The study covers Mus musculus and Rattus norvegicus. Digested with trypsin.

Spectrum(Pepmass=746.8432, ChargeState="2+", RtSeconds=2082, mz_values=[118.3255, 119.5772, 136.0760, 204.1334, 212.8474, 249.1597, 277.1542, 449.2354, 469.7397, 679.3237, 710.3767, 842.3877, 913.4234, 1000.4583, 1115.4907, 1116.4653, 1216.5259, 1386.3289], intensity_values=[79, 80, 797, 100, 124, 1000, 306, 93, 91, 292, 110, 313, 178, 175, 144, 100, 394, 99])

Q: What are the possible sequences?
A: YLTDSAYTEGSTGK (prob. 99%)

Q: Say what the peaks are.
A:
136.0760  Y immonium
204.1334  y2
249.1597  a2
277.1542  b2
449.2354  y5
679.3237  y7
842.3877  y8
913.4234  y9
1000.4583  y10
1115.4907  y11
1216.5259  y12

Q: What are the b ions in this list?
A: b2.

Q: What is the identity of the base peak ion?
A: m/z 249.1597 is assigned as a2, that is, the first 2 residues (YL), charge 1+, minus CO.